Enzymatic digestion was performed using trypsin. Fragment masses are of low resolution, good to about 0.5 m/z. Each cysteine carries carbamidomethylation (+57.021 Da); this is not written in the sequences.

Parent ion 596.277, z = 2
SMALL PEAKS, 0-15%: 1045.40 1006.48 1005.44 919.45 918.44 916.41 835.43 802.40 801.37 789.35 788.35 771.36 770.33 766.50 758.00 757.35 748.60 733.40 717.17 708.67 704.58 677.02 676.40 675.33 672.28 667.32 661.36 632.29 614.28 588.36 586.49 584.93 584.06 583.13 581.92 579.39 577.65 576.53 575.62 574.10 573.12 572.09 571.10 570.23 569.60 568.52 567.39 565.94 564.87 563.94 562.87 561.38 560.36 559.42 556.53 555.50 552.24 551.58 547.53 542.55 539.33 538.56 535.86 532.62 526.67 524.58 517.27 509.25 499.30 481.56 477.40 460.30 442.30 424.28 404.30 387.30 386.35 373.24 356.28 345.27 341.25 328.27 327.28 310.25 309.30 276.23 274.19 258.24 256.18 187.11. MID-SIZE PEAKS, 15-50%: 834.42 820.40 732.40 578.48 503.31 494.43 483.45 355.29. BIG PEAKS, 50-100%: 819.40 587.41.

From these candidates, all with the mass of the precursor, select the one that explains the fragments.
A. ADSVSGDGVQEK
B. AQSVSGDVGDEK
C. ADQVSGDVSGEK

Which one? A, ADSVSGDGVQEK. Ion matches (b and y): 18 for A, 7 for B and 7 for C.

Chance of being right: 99%
Labelled peaks:
187.11: b2
256.18: b3-18
258.24: y2-18
274.19: b3
276.23: y2
345.27: a4
355.29: b4-18
356.28: b4-18 isotope
373.24: b4
404.30: y3
442.30: b5-18
460.30: b5
494.43: y10-18^2
503.31: y4
517.27: b6
560.36: y5
561.38: y5 isotope
587.41: prec-18^2
632.29: b7
675.33: y6
676.40: y6 isotope
732.40: y7
733.40: y7 isotope
770.33: b9-18
771.36: b9-18 isotope
788.35: b9
789.35: b9 isotope
801.37: y8-18
819.40: y8
820.40: y8 isotope
916.41: b10
918.44: y9
919.45: y9 isotope
1005.44: y10
1006.48: y10 isotope
1045.40: b11